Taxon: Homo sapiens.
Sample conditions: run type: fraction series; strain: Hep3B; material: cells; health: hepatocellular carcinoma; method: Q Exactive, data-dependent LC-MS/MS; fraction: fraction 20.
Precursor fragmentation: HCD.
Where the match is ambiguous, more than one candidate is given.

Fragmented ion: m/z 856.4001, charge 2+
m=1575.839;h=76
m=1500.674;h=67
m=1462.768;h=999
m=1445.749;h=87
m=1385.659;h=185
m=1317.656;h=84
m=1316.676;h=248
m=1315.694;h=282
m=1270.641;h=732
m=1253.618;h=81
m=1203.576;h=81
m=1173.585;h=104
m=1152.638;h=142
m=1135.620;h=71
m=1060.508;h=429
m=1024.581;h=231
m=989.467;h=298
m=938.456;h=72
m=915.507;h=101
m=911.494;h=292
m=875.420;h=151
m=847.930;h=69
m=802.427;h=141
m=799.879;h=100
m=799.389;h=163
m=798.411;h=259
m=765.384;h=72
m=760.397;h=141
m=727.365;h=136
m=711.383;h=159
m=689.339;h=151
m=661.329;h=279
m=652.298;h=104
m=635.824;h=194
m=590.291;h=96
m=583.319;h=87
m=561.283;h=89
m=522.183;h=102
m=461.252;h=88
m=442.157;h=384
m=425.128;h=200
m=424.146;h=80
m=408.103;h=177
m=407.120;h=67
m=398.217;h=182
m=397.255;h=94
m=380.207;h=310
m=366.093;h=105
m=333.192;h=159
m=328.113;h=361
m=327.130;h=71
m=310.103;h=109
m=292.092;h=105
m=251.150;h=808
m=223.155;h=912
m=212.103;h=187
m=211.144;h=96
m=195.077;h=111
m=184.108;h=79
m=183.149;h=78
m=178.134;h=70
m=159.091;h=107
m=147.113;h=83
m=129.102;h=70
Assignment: NPDDPLANDVAEQWK [firm]
Formula: C74H110N20O27; Calculated monoisotopic mass: 1710.7849 Da; Intensity explained: 43%; Cleavages seen: 14 of 14; Protein: Ubiquitin-conjugating enzyme E2 N (UBE2N, P61088); Species: Homo sapiens; Order not shown by the fragments: none
Fragment matches:
- 1270.641: y11
- 1060.508: y9
- 442.157: b4
- 328.113: int(PDD)
- 989.467: y8
- 661.329: y5
- 425.128: b4-17
- 635.824: y11^2
- 212.103: b2
- 1385.659: y12
- 799.389: y14^2
- 333.192: y2
- 875.420: y7
- 760.397: y6
- 195.077: b2-17
- 310.103: b3-17
- 159.091: immonium W
- 1173.585: y10
- 652.298: b6
- 522.183: b5-17
- 590.291: y4
- 461.252: y3
- 147.113: y1
- 1253.618: y11-17
- 424.146: b4-18
- 184.108: a2
- 327.130: b3
- 129.102: y1-18
- 1500.674: y13
Likely also present: HIFYQLLSGAGEHLK [z=2] - b2 251.150, y3 397.255, b3 398.217, b4 561.283, y5 583.319, b5 689.339, y8 798.411, b6 802.427, y9 911.494, b7 915.507, y10 1024.581, y11 1152.638, y12 1315.694, y13 1462.768